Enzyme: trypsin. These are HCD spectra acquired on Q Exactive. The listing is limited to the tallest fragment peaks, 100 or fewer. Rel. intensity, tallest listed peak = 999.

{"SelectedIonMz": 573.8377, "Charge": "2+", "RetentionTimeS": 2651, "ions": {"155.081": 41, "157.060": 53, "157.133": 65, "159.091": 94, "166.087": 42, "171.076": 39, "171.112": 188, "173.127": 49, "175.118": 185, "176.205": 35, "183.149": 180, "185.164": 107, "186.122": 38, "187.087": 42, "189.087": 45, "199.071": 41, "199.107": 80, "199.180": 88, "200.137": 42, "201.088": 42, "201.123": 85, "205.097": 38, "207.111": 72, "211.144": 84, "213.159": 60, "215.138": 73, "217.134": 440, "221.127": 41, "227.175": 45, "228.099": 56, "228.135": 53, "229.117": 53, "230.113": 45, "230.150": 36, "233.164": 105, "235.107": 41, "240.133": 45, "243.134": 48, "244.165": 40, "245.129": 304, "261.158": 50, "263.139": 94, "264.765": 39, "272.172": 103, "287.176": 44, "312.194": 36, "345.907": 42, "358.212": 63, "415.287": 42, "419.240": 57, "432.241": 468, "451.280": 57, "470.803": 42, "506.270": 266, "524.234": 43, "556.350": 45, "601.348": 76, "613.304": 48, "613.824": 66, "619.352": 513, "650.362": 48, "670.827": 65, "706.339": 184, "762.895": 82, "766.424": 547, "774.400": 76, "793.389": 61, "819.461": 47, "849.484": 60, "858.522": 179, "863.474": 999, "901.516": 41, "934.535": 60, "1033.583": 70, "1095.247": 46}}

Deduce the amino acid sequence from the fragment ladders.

From precursor m/z 573.8377 and charge 2+, the neutral mass comes to 1145.661 Da.

y ions read from the C-terminal end; the starting point is water plus a proton (19.018):
y1 166.087: +147.069 = F
y2 263.139: +97.052 = P
y3 419.240: +156.101 = R
y4 506.270: +87.030 = S
y5 619.352: +113.082 = L/I
y6 766.424: +147.072 = F
y7 863.474: +97.050 = P
y9 1033.583: +170.109 = tentatively A + V, or G + L/I, order unknown
Subtract the last y ion from the whole peptide (MH+): 113.09 = L/I

The steps fix L<gap 170.109>PFLSRPF, where a mass stands for residues that they leave open. Any L could be I.

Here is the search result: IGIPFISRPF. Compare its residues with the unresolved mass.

170.109: GI, 170.106 by calculation
Total: 1145.660 Da calculated, 1145.661 Da from the precursor.

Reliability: near certain, 99%
Fragment annotation:
mz,ion
166.087,y1
263.139,y2
419.240,y3
506.270,y4
619.352,y5
766.424,y6
863.474,y7
432.241,y7(2+)
1033.583,y9
171.112,b2
245.129,y2-H2O
601.348,y5-H2O
173.127,int IS-CO
183.149,int IP-CO
201.123,int IS
211.144,int IP
233.164,int FI-CO
261.158,int FI
358.212,int IPF